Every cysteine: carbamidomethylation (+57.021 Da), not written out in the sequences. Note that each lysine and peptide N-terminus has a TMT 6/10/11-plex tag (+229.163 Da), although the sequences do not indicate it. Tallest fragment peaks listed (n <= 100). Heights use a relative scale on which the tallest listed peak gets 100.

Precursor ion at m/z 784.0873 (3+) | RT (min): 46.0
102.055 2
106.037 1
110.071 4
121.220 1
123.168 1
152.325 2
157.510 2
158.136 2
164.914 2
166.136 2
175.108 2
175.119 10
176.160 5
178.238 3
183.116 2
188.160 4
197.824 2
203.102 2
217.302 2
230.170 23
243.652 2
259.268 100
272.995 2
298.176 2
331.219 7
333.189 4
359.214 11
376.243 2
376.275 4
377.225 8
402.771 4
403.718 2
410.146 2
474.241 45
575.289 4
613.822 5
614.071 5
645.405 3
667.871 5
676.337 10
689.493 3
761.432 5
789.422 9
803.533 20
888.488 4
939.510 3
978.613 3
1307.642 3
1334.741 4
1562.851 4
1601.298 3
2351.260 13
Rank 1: EN[Deamidated]TTIVEGAGETDKISAR
Confidence: 0.99
Runners-up: none in contention
Mods: deamidation on N2
Formula: C93[13C]8H170N24[15N]2O37
Theoretical neutral mass: 2349.2429 Da
Share of listed intensity explained: 41%
Protein match: Chaperonin GroEL (groEL, P28598)
Precursor neutral mass: 2349.240 Da
Ions assigned: 102.055 is immonium E | 175.119 is y1 | 230.170 is tag ion | 331.219 is a1 | 333.189 is y3 | 359.214 is b1 | 474.241 is b2 | 575.289 is b3 | 676.337 is b4 | 761.432 is a5 | 789.422 is b5 | 803.533 is y5 | 888.488 is b6

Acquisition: organism=Bacillus subtilis PY79. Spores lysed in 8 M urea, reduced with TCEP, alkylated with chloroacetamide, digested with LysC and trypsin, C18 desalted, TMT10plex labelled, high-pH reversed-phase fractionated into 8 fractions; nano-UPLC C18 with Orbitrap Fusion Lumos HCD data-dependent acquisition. Conditions of this sample: strain: PY79; material: mature spores; extract: high pH reversed-phase peptide fraction; fraction: 1. Enzymatic digestion was performed using trypsin.